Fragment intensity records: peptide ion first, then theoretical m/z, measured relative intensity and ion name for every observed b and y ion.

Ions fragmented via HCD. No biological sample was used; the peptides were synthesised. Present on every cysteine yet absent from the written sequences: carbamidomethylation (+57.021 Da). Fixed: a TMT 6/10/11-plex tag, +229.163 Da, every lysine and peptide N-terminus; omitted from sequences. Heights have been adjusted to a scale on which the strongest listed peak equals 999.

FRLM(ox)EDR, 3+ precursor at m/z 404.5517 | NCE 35
175.119 <999> "y1"
267.173 <250> "b2++"
290.146 <230> "y2"
323.716 <20> "b3++"
377.239 <190> "b1"
419.188 <250> "y3"
461.755 <10> "b5++"
519.268 <50> "b6++"
566.224 <40> "y4"
679.308 <20> "y5"
835.409 <30> "y6"

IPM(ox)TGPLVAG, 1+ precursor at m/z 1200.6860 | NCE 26
343.254 <240> "b1"
440.307 <20> "b2"
456.282 <20> "y5"
513.303 <10> "y6"
587.342 <60> "b3"
614.351 <40> "y7"
688.390 <90> "b4"
745.412 <110> "b5"
842.464 <10> "b6"
858.439 <999> "y9"
955.548 <120> "b7"
1054.617 <360> "b8"
1125.654 <220> "b9"

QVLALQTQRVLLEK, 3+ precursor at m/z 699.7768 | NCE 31
358.229 <609> "b1"
376.276 <519> "y1"
457.297 <380> "b2"
493.832 <40> "y6++"
505.318 <360> "y2"
557.861 <100> "y7++"
570.381 <290> "b3"
618.402 <390> "y3"
634.388 <410> "b9++"
641.418 <330> "b4"
672.414 <110> "y9++"
683.922 <140> "b10++"
728.956 <150> "y10++"
731.486 <370> "y4"
740.464 <140> "b11++"
754.502 <240> "b5"
764.475 <340> "y11++"
797.006 <120> "b12++"
821.017 <549> "y12++"
830.555 <290> "y5"
861.527 <440> "b13++"
870.551 <999> "y13++"
882.561 <210> "b6"
1111.667 <30> "b8"

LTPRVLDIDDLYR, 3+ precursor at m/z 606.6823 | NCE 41
175.119 <699> "y1"
338.182 <40> "y2"
343.254 <410> "b1"
444.302 <999> "b2"
451.266 <100> "y3"
541.355 <20> "b3"
566.293 <70> "y4"
681.320 <40> "y5"
687.872 <150> "y11++"
738.396 <50> "y12++"
794.404 <70> "y6"
909.431 <30> "y7"
1022.515 <10> "y8"

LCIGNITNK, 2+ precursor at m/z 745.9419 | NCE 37
343.254 <799> "b1"
376.276 <500> "y1"
490.319 <375> "y2"
503.285 <999> "b2"
591.366 <587> "y3"
616.369 <287> "b3"
673.390 <237> "b4"
704.450 <200> "y4"
787.433 <799> "b5"
818.493 <137> "y5"
875.515 <587> "y6"
900.517 <337> "b6"
988.599 <200> "y7"
1001.565 <150> "b7"
1115.608 <125> "b8"
1148.630 <375> "y8"

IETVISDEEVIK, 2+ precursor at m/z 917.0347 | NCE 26
343.254 <659> "b1"
376.276 <999> "y1"
472.297 <519> "b2"
489.360 <470> "y2"
573.345 <340> "b3"
588.428 <340> "y3"
672.413 <789> "b4"
717.471 <210> "y4"
785.497 <779> "b5"
846.513 <699> "y5"
872.529 <200> "b6"
961.540 <200> "y6"
987.556 <669> "b7"
1048.572 <719> "y7"
1116.599 <170> "b8"
1161.656 <649> "y8"
1245.641 <280> "b9"
1260.725 <180> "y9"
1344.710 <370> "b10"
1361.773 <330> "y10"
1457.794 <490> "b11"
1490.815 <400> "y11"

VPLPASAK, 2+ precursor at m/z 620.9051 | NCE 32
329.239 <999> "b1"
351.721 <150> "y5++"
376.276 <70> "y1"
408.263 <10> "y6++"
426.291 <30> "b2"
447.313 <50> "y2"
456.789 <40> "y7++"
534.345 <80> "y3"
539.375 <130> "b3"
605.382 <30> "y4"
702.435 <340> "y5"
815.519 <30> "y6"
912.572 <639> "y7"

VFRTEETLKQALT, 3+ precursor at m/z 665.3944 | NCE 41
120.066 <359> "y1"
233.150 <282> "y2"
316.708 <615> "b3++"
329.239 <999> "b1"
431.753 <615> "b5++"
432.245 <436> "y4"
476.307 <538> "b2"
496.274 <846> "b6++"
546.798 <512> "b7++"
603.340 <179> "b8++"
759.938 <359> "y11++"
781.969 <666> "b9++"
789.503 <564> "y5"
833.472 <179> "y12++"
845.998 <973> "b10++"
862.498 <256> "b5"
881.517 <333> "b11++"
902.587 <231> "y6"
991.541 <282> "b6"
1003.635 <307> "y7"
1132.677 <205> "y8"
1205.673 <512> "b8"

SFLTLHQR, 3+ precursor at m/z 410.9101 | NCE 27
175.119 <130> "y1"
220.622 <509> "y3++"
277.164 <170> "y4++"
303.178 <330> "y2"
317.202 <100> "b1"
327.688 <130> "y5++"
384.230 <20> "y6++"
440.236 <999> "y3"
457.764 <20> "y7++"
464.271 <729> "b2"
464.776 <40> "b6++"
528.806 <20> "b7++"
553.320 <430> "y4"
577.355 <470> "b3"
654.368 <320> "y5"
678.402 <460> "b4"
767.452 <20> "y6"
791.486 <120> "b5"

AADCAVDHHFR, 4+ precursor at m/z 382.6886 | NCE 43
175.119 <440> "y1"
230.127 <110> "y3++"
298.656 <270> "y4++"
301.207 <999> "b1"
322.187 <450> "y2"
356.170 <90> "y5++"
372.244 <799> "b2"
405.704 <30> "y6++"
459.246 <659> "y3"
487.271 <599> "b3"
596.305 <310> "y4"
647.302 <40> "b4"
711.332 <140> "y5"
810.401 <10> "y6"

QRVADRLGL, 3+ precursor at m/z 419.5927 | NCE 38
132.102 <290> "y1"
189.123 <260> "y2"
257.669 <350> "b2++"
302.207 <30> "y3"
307.203 <50> "b3++"
342.721 <100> "b4++"
358.229 <430> "b1"
400.235 <999> "b5++"
450.275 <50> "y8++"
458.309 <340> "y4"
478.285 <20> "b6++"
563.338 <20> "b8++"
573.336 <260> "y5"
644.373 <589> "y6"
684.435 <10> "b4"
743.441 <210> "y7"
799.462 <70> "b5"

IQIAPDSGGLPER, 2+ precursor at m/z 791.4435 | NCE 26
175.119 <240> "y1"
343.254 <490> "b1"
401.214 <100> "y3"
464.230 <10> "y9++"
471.313 <340> "b2"
514.298 <10> "y4"
571.320 <10> "y5"
584.397 <320> "b3"
628.341 <20> "y6"
655.434 <420> "b4"
715.373 <999> "y7"
830.400 <20> "y8"
867.514 <719> "b6"
927.453 <350> "y9"
954.546 <10> "b7"
998.490 <310> "y10"
1011.567 <10> "b8"
1068.589 <70> "b9"
1111.574 <160> "y11"
1181.673 <210> "b10"
1239.633 <310> "y12"
1407.768 <90> "b12"

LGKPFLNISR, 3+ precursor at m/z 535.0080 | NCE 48
175.119 <999> "y1"
262.151 <230> "y2"
343.254 <350> "b1"
375.235 <110> "y3"
379.270 <799> "b3++"
400.276 <210> "b2"
427.797 <50> "b4++"
489.278 <200> "y4"
501.331 <769> "b5++"
557.873 <280> "b6++"
602.374 <120> "y8++"
614.895 <400> "b7++"
630.885 <100> "y9++"
749.430 <100> "y6"
757.534 <90> "b3"
846.483 <659> "y7"